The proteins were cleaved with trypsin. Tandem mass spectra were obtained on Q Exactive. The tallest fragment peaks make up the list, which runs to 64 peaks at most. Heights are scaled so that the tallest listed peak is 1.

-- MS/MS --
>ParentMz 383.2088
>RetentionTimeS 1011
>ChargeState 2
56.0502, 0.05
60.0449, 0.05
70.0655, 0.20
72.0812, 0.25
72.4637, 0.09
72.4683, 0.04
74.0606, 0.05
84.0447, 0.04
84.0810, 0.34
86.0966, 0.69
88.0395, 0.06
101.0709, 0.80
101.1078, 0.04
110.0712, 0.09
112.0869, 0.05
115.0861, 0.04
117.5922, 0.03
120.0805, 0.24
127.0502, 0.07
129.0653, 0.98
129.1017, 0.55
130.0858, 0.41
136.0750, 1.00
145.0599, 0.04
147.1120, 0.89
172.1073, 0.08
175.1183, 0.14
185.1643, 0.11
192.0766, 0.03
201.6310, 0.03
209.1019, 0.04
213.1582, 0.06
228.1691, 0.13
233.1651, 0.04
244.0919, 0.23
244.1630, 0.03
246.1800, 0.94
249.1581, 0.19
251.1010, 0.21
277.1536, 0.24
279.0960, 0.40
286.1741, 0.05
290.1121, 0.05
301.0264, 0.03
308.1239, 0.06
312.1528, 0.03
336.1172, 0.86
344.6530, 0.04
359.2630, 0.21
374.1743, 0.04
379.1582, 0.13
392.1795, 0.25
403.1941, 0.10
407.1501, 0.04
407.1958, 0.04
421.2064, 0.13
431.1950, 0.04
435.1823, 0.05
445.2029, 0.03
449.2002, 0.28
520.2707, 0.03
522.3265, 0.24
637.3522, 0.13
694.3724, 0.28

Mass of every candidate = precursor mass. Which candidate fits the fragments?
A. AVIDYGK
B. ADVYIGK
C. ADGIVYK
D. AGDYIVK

Candidate D. Count the b and y ions that match: 2 for A, 3 for B, 4 for C and 9 for D.

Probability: 0.99
Peaks accounted for:
y1 147.1120
y2 246.1800
y3 359.2630
y4 522.3265
y5 637.3522
y6 694.3724
b2 129.0653
b3 244.0919
b4 407.1501
y1-H2O 129.1017
y1-NH3 130.0858
y2-H2O 228.1691
a2 101.0709
a4 379.1582
internal IV-CO 185.1643
internal IV 213.1582
internal YI-CO 249.1581
internal DY-CO 251.1010
internal YI 277.1536
internal DY 279.0960
internal GDY 336.1172
internal DYI 392.1795
internal GDYI 449.2002
immonium V 72.0812
immonium K-NH3 84.0810
immonium L/I 86.0966
immonium D 88.0395
immonium K 101.1078
immonium Y 136.0750